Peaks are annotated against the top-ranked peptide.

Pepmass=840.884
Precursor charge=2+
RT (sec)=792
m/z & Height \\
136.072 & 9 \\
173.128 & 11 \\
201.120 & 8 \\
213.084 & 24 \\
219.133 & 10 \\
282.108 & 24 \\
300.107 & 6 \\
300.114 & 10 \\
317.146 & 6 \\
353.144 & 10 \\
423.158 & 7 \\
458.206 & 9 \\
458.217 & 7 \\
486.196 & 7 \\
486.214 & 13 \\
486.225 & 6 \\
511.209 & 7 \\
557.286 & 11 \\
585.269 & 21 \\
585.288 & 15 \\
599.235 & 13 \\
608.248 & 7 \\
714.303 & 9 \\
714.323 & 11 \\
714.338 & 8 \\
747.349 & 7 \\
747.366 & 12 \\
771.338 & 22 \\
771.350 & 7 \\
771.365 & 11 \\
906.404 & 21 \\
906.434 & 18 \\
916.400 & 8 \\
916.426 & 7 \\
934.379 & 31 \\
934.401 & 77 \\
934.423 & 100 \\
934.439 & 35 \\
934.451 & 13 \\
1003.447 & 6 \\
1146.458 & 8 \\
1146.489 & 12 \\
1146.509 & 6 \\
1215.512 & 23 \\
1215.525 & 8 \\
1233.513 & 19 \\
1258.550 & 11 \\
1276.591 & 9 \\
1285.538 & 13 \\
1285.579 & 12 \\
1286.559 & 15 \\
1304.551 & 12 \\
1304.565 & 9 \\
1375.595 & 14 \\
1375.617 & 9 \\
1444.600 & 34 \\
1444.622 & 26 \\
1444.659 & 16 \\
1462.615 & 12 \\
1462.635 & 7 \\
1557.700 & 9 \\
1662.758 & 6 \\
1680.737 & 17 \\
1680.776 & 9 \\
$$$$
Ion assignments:
219.13	y2
747.35	y8
486.21	b4
585.27	b5
714.32	b6
771.34	b7
934.40	b8
1146.49	b10
1233.51	b11
1304.55	b12
1375.60	b13
1462.62	b14
201.12	y2-H2O
916.40	b8-H2O
1215.51	b11-H2O
608.25	b11-H2O++
1444.62	b14-H2O
1557.70	b15-H2O
906.40	a8
1680.74	prec
317.15	int. SAAS
First choice: YQGHVEGYPDSAASLS
Assignment confidence: secure, 99%
Alternative assignments: n/a
Modifications: none; Molecular formula: C73H105N19O27; Calculated monoisotopic mass: 1679.7427 Da; Intensity explained: 37%; Cleavages seen: 10 of 15; Protein: Disintegrin and metalloproteinase domain-containing protein 8 (ADAM8, P78325); Residues: 107-122; Organism: Homo sapiens; Precursor neutral mass: 1679.753 Da; Stretches of unproven order: Y1-H4, P9-D10, L15-S16

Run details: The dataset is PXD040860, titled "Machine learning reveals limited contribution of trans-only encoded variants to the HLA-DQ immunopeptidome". organism=Homo sapiens. There was no protease digestion in this experiment. MS used: TripleTOF 5600.